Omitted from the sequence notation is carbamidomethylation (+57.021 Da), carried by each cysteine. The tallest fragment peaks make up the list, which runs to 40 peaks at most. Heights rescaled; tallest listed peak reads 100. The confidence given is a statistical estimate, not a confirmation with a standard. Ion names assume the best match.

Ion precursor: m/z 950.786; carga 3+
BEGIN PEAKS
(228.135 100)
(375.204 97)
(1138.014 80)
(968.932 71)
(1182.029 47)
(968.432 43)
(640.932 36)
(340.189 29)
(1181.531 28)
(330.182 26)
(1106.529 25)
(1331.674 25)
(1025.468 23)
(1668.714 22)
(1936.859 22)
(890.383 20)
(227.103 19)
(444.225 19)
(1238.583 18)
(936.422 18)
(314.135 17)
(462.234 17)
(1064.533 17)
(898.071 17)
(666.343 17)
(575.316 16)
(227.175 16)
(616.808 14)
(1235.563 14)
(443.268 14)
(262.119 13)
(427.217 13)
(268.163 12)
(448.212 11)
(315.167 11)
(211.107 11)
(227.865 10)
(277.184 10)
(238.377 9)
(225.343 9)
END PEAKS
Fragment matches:
211.107 b2-NH3
227.103 internal PE
228.135 b2
262.119 internal NF
314.135 internal SPE
340.189 internal PEL
375.204 b3
427.217 internal LSPE
448.212 y4
462.234 internal NFLS
575.316 b5
890.383 y8
968.932 y18 2+
1025.468 y19 2+
1182.029 y22 2+
1238.583 y23 2+
1936.859 y18
Possible peptides: {"LNFLSPELPAVAEFSTN[Deamidated]ETM[Oxidation]GHSADR": "35%", "LNFLSPELPAVAEFSTNETM[Oxidation]GHSADR with an M+1 precursor": "15%"}
Either deamidation, or the instrument picked a heavier isotope.
Measured neutral mass: 2849.336 Da

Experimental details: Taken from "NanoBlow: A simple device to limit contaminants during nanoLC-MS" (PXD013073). The analysed material came from Mus musculus. Sample details: material: brain tryptic digest; dose: 100 ng peptide injected. Proteins were digested with trypsin. How were the spectra acquired? On Q Exactive, using HCD.